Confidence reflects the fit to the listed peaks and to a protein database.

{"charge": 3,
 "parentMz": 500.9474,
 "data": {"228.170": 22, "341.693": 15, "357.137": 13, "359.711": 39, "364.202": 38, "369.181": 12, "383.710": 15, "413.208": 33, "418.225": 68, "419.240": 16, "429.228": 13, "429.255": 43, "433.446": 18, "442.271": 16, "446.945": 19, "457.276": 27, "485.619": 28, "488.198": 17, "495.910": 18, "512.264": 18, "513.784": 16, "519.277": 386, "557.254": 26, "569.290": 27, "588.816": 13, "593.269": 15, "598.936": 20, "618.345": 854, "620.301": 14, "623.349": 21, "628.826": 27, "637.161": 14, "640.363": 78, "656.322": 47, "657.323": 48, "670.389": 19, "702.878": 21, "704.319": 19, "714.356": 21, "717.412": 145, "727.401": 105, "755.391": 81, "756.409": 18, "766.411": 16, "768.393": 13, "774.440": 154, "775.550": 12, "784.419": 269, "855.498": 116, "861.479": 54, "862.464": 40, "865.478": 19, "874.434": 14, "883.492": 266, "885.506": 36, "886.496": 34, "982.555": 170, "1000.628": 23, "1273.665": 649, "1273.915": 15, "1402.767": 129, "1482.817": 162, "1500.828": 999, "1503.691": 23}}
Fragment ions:
b2 228.170
b6++ 364.202
b7-H2O++ 383.710
y4 418.225
y5 519.277
PDK(lac)SG internal 557.254
y11++ 588.816
y6 618.345
b5-NH3 623.349
y12-NH3++ 628.826
b5 640.363
PDK(lac)SGV internal 656.322
y7 717.412
b6 727.401
b7-H2O 766.411
y8 774.440
b7 784.419
a8 855.498
y9 861.479
b8-H2O 865.478
b8 883.492
b9 982.555
y12 1273.665
precursor 1500.828
Leading candidate: VKPDK(lac)SGVVTDGVK
Match confidence: 90%
Mods: lactylation on K5; Formula: C65H113N17O23; Calculated mass: 1499.8195 Da; Share of listed intensity explained: 79%; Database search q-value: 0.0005; Order not shown by the fragments: V1-K2, D4-K5, D11-K14

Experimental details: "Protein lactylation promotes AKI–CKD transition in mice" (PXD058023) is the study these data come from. Source organism: Mus musculus. Experimental condition: material: kidney. Cleavage enzyme: trypsin. Mass spectrometer used: timsTOF Pro. Processing: isotope clusters collapsed and converted to charge 1; other peaks left as measured.